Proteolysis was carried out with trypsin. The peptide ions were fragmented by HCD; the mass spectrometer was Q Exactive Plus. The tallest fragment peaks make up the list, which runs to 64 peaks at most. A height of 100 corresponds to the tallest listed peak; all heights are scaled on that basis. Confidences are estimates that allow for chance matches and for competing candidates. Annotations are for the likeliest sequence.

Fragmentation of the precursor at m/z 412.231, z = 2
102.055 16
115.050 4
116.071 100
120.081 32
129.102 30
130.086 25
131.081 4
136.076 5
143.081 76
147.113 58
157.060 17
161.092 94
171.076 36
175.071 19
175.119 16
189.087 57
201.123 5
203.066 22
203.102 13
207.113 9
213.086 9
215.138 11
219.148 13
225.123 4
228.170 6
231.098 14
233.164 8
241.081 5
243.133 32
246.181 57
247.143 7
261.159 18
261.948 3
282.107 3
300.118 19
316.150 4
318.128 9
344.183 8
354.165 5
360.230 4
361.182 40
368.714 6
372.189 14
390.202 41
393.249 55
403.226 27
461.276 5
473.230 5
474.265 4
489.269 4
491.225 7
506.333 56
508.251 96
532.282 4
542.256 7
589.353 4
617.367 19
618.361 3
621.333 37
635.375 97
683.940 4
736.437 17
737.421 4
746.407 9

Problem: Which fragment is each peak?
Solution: Imm-E 102.055, Imm-F 120.081, y1-H2O 129.102, y1-NH3 130.086, y1 147.113, a2 161.092, b2-H2O 171.076, b2 189.087, internal TE-CO 203.102, internal TE-H2O 213.086, internal EI-CO 215.138, internal FV-CO 219.148, internal EI-H2O 225.123, y2-H2O 228.170, internal TE 231.098, internal IF-CO 233.164, internal EI 243.133, y2 246.181, internal FV 247.143, internal IF 261.159, b3-H2O 300.118, b3 318.128, internal TEI 344.183, internal IFV 360.230, y6++ 368.714, internal EIF-H2O 372.189, internal EIF 390.202, y3 393.249, precursor-H2O++ 403.226, internal EIFV 489.269, y4 506.333, y5-H2O 617.367, y5 635.375

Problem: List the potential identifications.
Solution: STEIFVK (0.99)
Probably mixed in: SDIFGER/2 at m/z 412.20, with y1 175.119, b2 203.066, b3 316.150, y3 361.182, y4 508.251, y5 621.333